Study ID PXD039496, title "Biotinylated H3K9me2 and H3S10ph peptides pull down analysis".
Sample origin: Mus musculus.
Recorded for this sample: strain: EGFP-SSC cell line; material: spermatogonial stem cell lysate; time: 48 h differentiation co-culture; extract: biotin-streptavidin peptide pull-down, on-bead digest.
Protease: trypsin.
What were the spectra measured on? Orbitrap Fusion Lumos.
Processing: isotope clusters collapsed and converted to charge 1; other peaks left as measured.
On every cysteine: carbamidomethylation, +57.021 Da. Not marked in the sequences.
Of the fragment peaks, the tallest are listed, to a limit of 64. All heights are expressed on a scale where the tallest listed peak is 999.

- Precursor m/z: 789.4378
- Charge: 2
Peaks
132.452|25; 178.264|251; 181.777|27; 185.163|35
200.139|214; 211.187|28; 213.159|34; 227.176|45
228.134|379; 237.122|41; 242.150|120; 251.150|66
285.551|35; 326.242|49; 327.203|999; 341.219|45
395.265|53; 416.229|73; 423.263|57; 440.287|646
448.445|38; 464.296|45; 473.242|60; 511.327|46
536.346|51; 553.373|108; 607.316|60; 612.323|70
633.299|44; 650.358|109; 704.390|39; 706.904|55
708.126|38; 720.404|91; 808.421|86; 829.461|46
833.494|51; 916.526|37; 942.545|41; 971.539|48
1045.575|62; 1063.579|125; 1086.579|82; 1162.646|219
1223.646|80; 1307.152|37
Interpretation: GLALHDILTEVHLF
Match confidence: high
Modifications: none
Precursor error: -0.2 ppm
Intensity explained: 26%
Backbone bonds with an ion: 11 of 13
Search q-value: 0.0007
Protein: Replication factor C subunit 5 (Rfc5, Q9D0F6)
Position in protein: 273-286
Species: Mus musculus
Peptide ends: one end was not made by the enzyme
Stretches of unproven order: G1-L2, T9-E10
Peak assignments: 242.15 b3, 416.23 y3, 607.32 b6, 612.32 y10^2, 650.36 b12^2, 704.39 y12^2, 706.90 b13^2, 720.40 b7, 833.49 b8, 916.53 b9-H2O, 971.54 y8, 1045.58 b10-H2O, 1063.58 b10, 1086.58 y9, 1162.65 b11, 1223.65 y10